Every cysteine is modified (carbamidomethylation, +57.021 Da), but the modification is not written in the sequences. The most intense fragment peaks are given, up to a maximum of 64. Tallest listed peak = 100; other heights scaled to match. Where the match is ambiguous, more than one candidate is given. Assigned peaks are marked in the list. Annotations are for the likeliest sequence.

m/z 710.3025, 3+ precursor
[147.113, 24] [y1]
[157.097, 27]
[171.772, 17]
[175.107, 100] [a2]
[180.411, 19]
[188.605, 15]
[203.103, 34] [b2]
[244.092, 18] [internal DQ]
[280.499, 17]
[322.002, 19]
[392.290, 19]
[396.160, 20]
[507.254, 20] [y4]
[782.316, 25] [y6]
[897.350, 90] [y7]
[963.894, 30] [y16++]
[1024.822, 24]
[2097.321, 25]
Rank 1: TTDQCVKDNGLDCDCSIK (confidence 90%)
Modifications: only the fixed ones
Elemental formula: C82H137N25O35S3
Monoisotopic mass: 2127.8871 Da
Mass error: -0.7 ppm
Share of listed intensity explained: 63%
Cleavages seen: 5 of 17
Source protein: Ion transport domain-containing protein (TRIADDRAFT_53145, B3RNF3)
Residues: 469-486
Precursor neutral mass: 2127.886 Da

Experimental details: The analysed material came from Trichoplax sp. H2. For digestion, trypsin was used. Instrument: Q Exactive; fragmentation: HCD.